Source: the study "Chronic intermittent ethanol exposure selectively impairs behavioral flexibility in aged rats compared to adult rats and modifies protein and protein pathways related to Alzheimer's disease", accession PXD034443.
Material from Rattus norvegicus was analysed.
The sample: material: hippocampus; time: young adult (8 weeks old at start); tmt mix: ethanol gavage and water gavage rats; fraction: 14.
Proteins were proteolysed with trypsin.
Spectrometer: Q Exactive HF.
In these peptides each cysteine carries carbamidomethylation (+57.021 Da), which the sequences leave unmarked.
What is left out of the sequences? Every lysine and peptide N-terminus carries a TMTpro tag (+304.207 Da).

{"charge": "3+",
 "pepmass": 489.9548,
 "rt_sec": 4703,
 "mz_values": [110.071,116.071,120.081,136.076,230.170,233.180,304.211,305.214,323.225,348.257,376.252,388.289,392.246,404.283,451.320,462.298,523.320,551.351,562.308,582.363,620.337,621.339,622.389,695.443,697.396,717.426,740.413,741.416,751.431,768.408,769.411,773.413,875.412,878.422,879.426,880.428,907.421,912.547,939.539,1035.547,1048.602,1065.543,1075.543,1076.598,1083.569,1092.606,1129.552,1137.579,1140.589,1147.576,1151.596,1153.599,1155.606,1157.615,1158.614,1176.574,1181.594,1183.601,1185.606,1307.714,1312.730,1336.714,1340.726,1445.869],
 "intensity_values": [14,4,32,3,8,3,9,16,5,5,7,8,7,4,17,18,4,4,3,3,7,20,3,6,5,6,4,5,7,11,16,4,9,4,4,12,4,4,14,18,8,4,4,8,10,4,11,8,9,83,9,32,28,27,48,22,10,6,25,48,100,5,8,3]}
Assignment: AFVELMK with a sodium ion in place of a proton (+21.982 Da); the site is not settled
Confidence in the match: tentative
Could also be: -
Measured neutral mass: 1466.843 Da
Labelled peaks:
ion	m/z
y1	451.320
y2	582.363
y3	695.443
y6	1092.606
b1	376.252
b2	523.320
b3	622.389
b4	773.413
a1	348.257
immonium F	120.081
intact tag	305.214